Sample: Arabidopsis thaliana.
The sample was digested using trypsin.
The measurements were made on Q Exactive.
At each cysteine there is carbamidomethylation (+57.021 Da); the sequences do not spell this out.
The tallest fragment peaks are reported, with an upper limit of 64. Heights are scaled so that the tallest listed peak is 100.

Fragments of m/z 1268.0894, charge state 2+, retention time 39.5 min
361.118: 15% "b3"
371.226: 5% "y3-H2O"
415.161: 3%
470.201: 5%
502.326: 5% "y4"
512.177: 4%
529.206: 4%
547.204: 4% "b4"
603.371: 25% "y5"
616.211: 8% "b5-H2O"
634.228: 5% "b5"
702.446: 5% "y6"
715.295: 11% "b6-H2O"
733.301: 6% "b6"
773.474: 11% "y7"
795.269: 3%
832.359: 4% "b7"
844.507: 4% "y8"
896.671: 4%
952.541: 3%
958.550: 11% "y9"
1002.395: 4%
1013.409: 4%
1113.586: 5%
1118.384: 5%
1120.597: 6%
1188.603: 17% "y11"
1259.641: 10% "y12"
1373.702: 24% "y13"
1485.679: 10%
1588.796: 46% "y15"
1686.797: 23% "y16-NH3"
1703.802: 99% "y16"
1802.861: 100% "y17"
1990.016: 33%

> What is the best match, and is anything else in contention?
NMDWSVVDSQNADDNAAVTLELK - almost certain

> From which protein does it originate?
glucose-6-phosphate 1-epimerase (At5g66530, Q9FJY6), residues 117 to 139; the same sequence is also encoded elsewhere (other genes: 3).

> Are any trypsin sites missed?
Count: 0.